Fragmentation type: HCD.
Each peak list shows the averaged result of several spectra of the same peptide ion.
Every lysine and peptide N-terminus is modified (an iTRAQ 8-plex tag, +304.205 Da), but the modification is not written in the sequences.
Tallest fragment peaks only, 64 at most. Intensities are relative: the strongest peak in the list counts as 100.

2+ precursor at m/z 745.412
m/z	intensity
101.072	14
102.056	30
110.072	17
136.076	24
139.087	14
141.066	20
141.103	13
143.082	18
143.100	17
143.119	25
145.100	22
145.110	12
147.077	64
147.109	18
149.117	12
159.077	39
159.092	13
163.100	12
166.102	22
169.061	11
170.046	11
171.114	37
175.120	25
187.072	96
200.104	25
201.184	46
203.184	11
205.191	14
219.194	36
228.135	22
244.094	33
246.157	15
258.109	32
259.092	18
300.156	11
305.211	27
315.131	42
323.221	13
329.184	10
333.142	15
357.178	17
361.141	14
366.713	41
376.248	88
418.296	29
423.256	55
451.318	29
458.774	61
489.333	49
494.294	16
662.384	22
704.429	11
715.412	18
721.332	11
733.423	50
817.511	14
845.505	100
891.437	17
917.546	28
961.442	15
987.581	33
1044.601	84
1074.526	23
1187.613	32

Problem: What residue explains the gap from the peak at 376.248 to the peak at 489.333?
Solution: A difference of 113.085 is observed; it matches leucine or isoleucine (L/I), residue mass 113.084.

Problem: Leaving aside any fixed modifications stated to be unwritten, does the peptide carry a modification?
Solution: Modifications to report: none.

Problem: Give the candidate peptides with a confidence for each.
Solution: AIGDAIAAGLGEGA
Confidence: 99%
Runners-up: none

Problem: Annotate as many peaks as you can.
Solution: 102.056 [imm(E)], 147.077 [y2+], 200.104 [int. AAG], 228.135 [int. GLG], 244.094 [int. GDA], 258.109 [y3-H2O+], 300.156 [int. DAI], 305.211 [tag ion], 315.131 [y4-H2O+], 333.142 [y4+], 357.178 [int. IGDA], 376.248 [b1+], 489.333 [b2+], 817.511 [a6+], 845.505 [b6+], 987.581 [b8+], 1044.601 [b9+]

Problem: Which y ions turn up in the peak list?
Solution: y2 and y4.

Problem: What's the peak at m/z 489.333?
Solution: The ion observed at m/z 489.333 is b2+. It represents the first 2 residues (AI), charge 1+.

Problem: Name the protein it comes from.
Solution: Multiphosphoryl transfer protein (fruB, P69811), residues 363 to 376.